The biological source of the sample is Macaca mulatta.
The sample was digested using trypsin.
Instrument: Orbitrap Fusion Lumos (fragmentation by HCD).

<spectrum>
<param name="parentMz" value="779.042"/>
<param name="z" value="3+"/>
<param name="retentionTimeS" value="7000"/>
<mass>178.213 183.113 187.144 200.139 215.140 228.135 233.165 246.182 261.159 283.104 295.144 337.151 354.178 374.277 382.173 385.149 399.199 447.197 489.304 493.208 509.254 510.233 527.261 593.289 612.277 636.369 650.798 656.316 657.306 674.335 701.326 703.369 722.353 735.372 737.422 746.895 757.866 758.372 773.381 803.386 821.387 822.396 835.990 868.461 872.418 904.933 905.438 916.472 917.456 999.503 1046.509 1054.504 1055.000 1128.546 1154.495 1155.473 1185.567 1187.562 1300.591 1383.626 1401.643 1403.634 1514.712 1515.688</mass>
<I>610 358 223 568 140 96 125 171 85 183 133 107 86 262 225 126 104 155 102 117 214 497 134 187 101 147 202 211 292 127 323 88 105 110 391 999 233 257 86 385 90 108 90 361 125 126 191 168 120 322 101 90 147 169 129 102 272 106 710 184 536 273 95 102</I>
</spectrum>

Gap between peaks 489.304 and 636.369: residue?
A difference of 147.065 is observed; it matches phenylalanine (F), residue mass 147.068.

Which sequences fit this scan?
QVGNQFFLTN(deam)GEMMTFDKVK
Confidence: 0.99

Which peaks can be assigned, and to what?
187.144 = internal LT-CO | 200.139 = a2+ | 215.140 = internal LT | 228.135 = b2+ | 233.165 = internal FL-CO | 246.182 = y2+ | 261.159 = internal FL | 295.144 = internal FF | 374.277 = y3+ | 382.173 = b4-NH3+ | 399.199 = b4+ | 447.197 = internal GNQF | 489.304 = y4+ | 509.254 = b5-H2O+ | 510.233 = b5-NH3+ | 527.261 = b5+ | 593.289 = y10++ | 636.369 = y5+ | 650.798 = y11++ | 656.316 = b6-H2O+ | 657.306 = b6-NH3+ | 674.335 = b6+ | 701.326 = y12++ | 737.422 = y6+ | 757.866 = y13++ | 758.372 = y13++ iso1 | 803.386 = b7-H2O+ | 821.387 = b7+ | 822.396 = y14-H2O++ | 868.461 = y7+ | 904.933 = y15++ | 905.438 = y15++ iso1 | 916.472 = b8-H2O+ | 917.456 = b8-NH3+ | 999.503 = y8+ | 1054.504 = y18++ | 1055.000 = y18++ iso1 | 1128.546 = y9+ | 1185.567 = y10+ | 1300.591 = y11+ | 1383.626 = y12-H2O+ | 1401.643 = y12+ | 1514.712 = y13+